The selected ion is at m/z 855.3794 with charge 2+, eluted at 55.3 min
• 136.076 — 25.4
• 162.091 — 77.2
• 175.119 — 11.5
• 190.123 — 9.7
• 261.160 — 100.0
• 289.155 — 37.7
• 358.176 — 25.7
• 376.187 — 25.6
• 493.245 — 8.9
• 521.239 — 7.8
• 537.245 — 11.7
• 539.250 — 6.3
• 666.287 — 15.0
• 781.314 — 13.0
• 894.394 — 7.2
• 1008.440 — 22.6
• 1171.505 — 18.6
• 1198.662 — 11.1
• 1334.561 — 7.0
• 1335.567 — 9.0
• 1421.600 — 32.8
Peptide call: [Delta:H(2)C(2)]-VYSYYNLDETC[Carbamidomethyl]TR
Confidence in the match: likely
Other possibilities: none found
Fragment ions:
136.076,imm. Y
175.119,y1
261.160,a2
289.155,b2
358.176,b3-H2O
376.187,b3
521.239,b4-H2O
537.245,y4
539.250,b4
666.287,y5
781.314,y6
894.394,y7
1008.440,y8
1171.505,y9
1334.561,y10
1335.567,y10 iso1
1421.600,y11

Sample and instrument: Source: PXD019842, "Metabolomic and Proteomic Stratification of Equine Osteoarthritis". The sample comes from Equus caballus. Protease: trypsin. Acquisition instrument: Q Exactive.